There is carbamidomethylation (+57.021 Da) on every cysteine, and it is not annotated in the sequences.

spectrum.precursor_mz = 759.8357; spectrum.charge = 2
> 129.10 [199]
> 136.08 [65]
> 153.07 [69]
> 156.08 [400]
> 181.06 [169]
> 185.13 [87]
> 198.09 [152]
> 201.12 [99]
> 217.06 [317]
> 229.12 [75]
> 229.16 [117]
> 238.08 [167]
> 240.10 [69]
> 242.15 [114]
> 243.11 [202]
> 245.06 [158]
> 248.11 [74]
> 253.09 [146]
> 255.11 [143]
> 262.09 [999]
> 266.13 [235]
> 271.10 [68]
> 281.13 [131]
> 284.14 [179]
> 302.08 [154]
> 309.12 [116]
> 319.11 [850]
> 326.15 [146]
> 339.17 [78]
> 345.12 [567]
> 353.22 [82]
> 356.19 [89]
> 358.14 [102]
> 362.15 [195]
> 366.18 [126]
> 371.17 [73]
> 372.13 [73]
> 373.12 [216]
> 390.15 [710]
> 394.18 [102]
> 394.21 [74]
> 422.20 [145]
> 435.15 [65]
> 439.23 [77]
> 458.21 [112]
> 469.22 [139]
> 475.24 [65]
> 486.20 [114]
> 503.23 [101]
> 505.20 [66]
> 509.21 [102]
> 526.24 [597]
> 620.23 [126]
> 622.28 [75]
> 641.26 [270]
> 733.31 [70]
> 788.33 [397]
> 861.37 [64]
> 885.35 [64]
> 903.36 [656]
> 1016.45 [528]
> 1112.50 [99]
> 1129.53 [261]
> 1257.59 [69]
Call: M(ox)NGAIIDFDGGQQH
Probability: 0.99
Modifications: oxidation on M1 | Monoisotopic mass: 1517.6569 Da | Organism: Caenorhabditis elegans | Observed mass: 1517.657 Da | Specificity: one end was not made by the enzyme
Peak labels:
156.08: y_1+
284.14: y_2+
469.22: y_4+
526.24: y_5+
641.26: y_6+
788.33: y_7+
903.36: y_8+
1016.45: y_9+
1129.53: y_10+
1257.59: y_12+
262.09: b_2+
319.11: b_3+
390.15: b_4+
503.23: b_5+
266.13: y_2-H2O+
509.21: y_5-NH3+
885.35: y_8-H2O+
1112.50: y_10-NH3+
198.09: b_2-CH4SO+
245.06: b_2-NH3+
255.11: b_3-CH4SO+
302.08: b_3-NH3+
326.15: b_4-CH4SO+
372.13: b_4-H2O+
373.12: b_4-NH3+
439.23: b_5-CH4SO+
486.20: b_5-NH3+
362.15: a_4+
475.24: a_5+
185.13: internal AI
201.12: internal ID-CO
229.12: internal ID
242.15: internal GAI
243.11: internal NGA
356.19: internal NGAI
358.14: internal DGGQ
371.17: internal GGQQ
435.15: internal DFDG

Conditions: Taxon: Caenorhabditis elegans. Experimental condition: strain: syp-4::ha(ie29); gfp::cosa-1(meIs8); genotype: HA-tagged SYP-4, GFP-tagged COSA-1; material: meiotic nuclei from germline; time: young adult (48 hours after L1); medium: peptone-enriched nematode growth medium with E. coli OP50; treatment: bait: anti-HA antibody (SYP-4::HA); extract: anti-HA immunoprecipitation, in-gel digestion. The digesting enzyme was chymotrypsin.